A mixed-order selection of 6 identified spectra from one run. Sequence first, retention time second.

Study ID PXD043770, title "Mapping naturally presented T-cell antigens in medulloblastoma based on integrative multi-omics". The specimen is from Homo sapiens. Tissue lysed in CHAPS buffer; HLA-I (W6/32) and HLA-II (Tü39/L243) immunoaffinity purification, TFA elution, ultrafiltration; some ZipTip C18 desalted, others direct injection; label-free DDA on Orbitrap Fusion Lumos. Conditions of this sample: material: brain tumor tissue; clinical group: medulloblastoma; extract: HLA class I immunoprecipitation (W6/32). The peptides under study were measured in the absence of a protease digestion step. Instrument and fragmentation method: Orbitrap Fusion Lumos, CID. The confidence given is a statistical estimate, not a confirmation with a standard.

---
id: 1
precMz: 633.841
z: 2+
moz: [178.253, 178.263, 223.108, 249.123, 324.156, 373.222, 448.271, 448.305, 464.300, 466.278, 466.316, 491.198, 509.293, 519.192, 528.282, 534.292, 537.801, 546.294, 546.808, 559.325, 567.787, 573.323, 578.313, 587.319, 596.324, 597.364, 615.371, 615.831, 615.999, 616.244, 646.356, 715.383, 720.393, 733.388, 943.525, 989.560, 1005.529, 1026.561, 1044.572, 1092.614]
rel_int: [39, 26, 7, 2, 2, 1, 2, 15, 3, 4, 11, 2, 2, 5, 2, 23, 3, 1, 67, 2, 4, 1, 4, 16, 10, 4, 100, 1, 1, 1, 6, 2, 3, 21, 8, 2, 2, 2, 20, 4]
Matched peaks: 223.108 is y2 +FG; 324.156 is y3 +T; 534.292 is y5 +PL; 720.393 is y7 +VS; 1092.614 is y10 +PFK; 546.808 is y10²⁺; 646.356 is b6; 733.388 is b7 +S; 943.525 is b9 +PL; 1044.572 is b10 +T; 596.324 is b11²⁺ +F; 537.801 is y10-H2O²⁺; 715.383 is b7-H2O; 1026.561 is b10-H2O; 587.319 is b11-H2O²⁺; 249.123 is internal TF; 373.222 is internal PFK; 559.325 is internal PFKVS
Leading candidate: SSPFKVSPLTFG (0.99)
Retention time: 66.6 min

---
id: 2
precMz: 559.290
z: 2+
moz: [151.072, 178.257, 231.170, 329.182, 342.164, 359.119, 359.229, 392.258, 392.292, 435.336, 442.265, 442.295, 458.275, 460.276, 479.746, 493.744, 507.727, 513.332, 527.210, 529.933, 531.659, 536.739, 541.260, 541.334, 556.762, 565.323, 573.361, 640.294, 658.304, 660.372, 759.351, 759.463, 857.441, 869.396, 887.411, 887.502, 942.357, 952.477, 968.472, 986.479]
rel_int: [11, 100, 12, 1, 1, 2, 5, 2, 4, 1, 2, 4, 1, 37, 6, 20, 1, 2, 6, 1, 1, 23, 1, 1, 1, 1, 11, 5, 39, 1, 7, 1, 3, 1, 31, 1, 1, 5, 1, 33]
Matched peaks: 231.170 is y2 +VL; 359.229 is y3 +Q; 460.276 is y4 +T; 573.361 is y5 +I; 759.463 is y7 +SV; 359.119 is b4; 658.304 is b7 +SVI; 759.351 is b8 +T; 887.411 is b9 +Q; 986.479 is b10 +V; 442.265 is y4-H2O; 527.210 is b6-H2O; 640.294 is b7-H2O; 869.396 is b9-H2O; 968.472 is b10-H2O; 329.182 is internal TQV
Leading candidate: GEGDSVITQVL (0.99)
Retention time: 68.8 min

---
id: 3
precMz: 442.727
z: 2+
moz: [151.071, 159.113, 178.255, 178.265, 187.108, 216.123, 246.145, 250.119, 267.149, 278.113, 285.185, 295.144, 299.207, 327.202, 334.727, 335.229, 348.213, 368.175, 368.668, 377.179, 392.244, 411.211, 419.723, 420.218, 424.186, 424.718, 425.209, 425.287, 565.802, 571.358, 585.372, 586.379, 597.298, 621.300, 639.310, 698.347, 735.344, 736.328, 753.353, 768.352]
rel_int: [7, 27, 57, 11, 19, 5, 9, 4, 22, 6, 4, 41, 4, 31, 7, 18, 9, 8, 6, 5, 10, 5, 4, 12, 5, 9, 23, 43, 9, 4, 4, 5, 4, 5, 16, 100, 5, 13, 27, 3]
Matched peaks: 246.145 is y2 +NL; 597.298 is y5 +DHV; 698.347 is y6 +T; 187.108 is b2 +SV; 639.310 is b6; 753.353 is b7 +N; 377.179 is b7²⁺; 327.202 is y3-H2O; 621.300 is b6-H2O; 735.344 is b7-H2O; 736.328 is b7-NH3; 368.175 is b7-H2O²⁺; 368.668 is b7-NH3²⁺; 159.113 is a2
Leading candidate: SVTDHVNL (0.95)
Retention time: 36.7 min

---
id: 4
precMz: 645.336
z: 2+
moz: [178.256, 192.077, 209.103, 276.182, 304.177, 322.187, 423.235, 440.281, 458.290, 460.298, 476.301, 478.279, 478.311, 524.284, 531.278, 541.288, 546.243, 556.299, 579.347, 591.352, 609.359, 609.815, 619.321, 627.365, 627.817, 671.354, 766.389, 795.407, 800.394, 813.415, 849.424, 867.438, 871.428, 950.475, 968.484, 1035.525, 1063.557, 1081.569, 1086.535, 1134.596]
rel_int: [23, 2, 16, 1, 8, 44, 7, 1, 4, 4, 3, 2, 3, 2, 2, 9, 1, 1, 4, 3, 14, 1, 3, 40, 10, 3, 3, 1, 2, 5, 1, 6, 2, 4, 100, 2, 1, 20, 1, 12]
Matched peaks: 423.235 is y4; 524.284 is y5 +T; 671.354 is y6 +F; 800.394 is y7 +E; 871.428 is y8 +A; 968.484 is y9 +P; 1081.569 is y10 +L; 541.288 is y10²⁺; 609.815 is y11²⁺ +H; 209.103 is b2 +AH; 322.187 is b3 +L; 619.321 is b6 +PAE; 766.389 is b7 +F; 867.438 is b8 +T; 1035.525 is b10 +PA; 1134.596 is b11 +V; 950.475 is y9-H2O; 1063.557 is y10-H2O; 304.177 is b3-H2O; 849.424 is b8-H2O
Leading candidate: AHLPAEFTPAVH (0.99)
Retention time: 45.3 min

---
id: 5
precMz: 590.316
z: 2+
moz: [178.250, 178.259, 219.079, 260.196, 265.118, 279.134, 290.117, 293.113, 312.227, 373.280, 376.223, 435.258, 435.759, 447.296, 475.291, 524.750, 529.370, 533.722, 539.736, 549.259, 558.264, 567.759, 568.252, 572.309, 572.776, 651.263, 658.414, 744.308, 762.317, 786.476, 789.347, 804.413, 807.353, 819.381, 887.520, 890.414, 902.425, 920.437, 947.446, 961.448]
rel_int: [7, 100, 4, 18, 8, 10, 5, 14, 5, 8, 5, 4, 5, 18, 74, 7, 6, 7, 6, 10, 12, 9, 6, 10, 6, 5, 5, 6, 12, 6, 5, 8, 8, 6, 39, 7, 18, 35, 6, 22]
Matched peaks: 260.196 is y2 +KL; 373.280 is y3 +I; 529.370 is y5 +GV; 658.414 is y6 +E; 786.476 is y7 +Q; 887.520 is y8 +T; 293.113 is b2 +YE; 651.263 is b5 +TQE; 807.353 is b7 +GV; 920.437 is b8 +I; 435.258 is y8-H2O²⁺; 789.347 is b7-H2O; 902.425 is b8-H2O; 265.118 is a2; 435.759 is y8-H2O²⁺ M+1
Leading candidate: YETQEGVIKL (0.99)
Retention time: 49.6 min

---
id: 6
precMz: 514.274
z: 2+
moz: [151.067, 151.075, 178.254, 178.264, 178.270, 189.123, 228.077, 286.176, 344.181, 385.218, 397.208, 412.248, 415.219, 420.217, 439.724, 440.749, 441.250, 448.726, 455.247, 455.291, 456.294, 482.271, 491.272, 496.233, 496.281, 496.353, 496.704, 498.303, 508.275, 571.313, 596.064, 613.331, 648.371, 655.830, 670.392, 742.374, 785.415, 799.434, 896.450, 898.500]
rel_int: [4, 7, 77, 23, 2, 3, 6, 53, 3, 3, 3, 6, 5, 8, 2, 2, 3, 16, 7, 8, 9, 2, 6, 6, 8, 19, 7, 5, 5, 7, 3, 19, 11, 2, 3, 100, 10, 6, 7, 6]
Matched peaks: 189.123 is y2 +GL; 286.176 is y3 +P; 415.219 is y4 +E; 799.434 is y7 +RID; 385.218 is b3 +VER; 498.303 is b4 +I; 613.331 is b5 +D; 742.374 is b6 +E; 420.217 is b7²⁺ +P; 896.450 is b8 +G; 448.726 is b8²⁺; 397.208 is y4-H2O; 439.724 is b8-H2O²⁺
Leading candidate: VERIDEPGL (0.99)
Retention time: 41.4 min